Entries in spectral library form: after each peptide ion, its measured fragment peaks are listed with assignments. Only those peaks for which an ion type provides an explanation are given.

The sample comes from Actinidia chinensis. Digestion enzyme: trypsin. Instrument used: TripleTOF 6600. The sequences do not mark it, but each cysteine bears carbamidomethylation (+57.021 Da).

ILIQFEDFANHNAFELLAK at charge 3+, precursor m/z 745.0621
1. 147.111 248 y1+
2. 199.180 999 a2+
3. 227.177 846 b2+
4. 242.147 194 internal-IQ
5. 340.259 103 b3+
6. 468.317 124 b4+
7. 669.666 103 y17+++
8. 720.437 83 y6+
9. 905.507 146 y8+
10. 1004.000 496 y17++
11. 1156.599 83 y10+
12. 1227.646 165 y11+
13. 1618.787 281 y14+
14. 1765.856 995 y15+
15. 1876.892 408 y16-NH3+
16. 1893.903 702 y16+
17. 2120.061 105 y18+
Certainty: near certain, 99%